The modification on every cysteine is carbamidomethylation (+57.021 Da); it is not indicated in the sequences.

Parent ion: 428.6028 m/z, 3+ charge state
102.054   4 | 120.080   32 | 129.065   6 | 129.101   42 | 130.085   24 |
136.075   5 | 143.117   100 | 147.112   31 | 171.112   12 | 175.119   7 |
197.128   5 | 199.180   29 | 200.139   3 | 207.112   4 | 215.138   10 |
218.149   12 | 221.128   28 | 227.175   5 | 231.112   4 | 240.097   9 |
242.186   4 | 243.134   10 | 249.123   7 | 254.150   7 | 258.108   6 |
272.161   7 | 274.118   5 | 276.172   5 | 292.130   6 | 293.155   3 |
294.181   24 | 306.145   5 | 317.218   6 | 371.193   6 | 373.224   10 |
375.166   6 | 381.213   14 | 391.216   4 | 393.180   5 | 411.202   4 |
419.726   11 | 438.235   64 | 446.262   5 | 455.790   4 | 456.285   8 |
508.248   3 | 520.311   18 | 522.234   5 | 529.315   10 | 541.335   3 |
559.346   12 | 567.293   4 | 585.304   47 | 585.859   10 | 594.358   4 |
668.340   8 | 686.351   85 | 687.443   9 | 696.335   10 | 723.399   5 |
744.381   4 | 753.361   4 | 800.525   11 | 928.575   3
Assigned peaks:
102.054	imm(E)
129.101	y1-H2O
130.085	y1-NH3
147.112	y1
199.180	a2
200.139	y2-H2O
218.149	y2
227.175	b2
317.218	y3
371.193	internal-IEQ
446.262	y4
455.790	y8-H2O²⁺
456.285	y8-NH3²⁺
520.311	y9-H2O²⁺
529.315	y9²⁺
541.335	y5-H2O
559.346	y5
585.859	y10²⁺
687.443	y6
800.525	y7
928.575	y8
Proposed peptide: LIEQLKLEVAK
Chance of being right: 0.99
Other contenders: none found
Formula: C59H106N14O17
Bonds covered: 10 of 10
Likely also present: GLTFGSFK (2+, m/z 428.73): b2 171.112, b3 272.161, y2 294.181, y3 381.213, y4 438.235, y5 585.304, y6 686.351

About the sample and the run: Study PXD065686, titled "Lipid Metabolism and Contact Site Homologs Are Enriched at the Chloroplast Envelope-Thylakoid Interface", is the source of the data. Source species: Lathyrus oleraceus. The study asks how lipids move from the chloroplast envelope to the thylakoid membrane, testing for direct membrane contacts. Pea chloroplast membranes were split into inner envelope and thylakoid fractions and then separated on continuous sucrose gradients. Serial gradient fractions were profiled by proteomics to find proteins enriched in an intermediate-density membrane population. The sample: material: chloroplast membrane fraction; extract: sucrose gradient membrane fraction, in-gel tryptic digest. Peptides were generated by digestion with trypsin. Instrument for these spectra: Orbitrap Eclipse.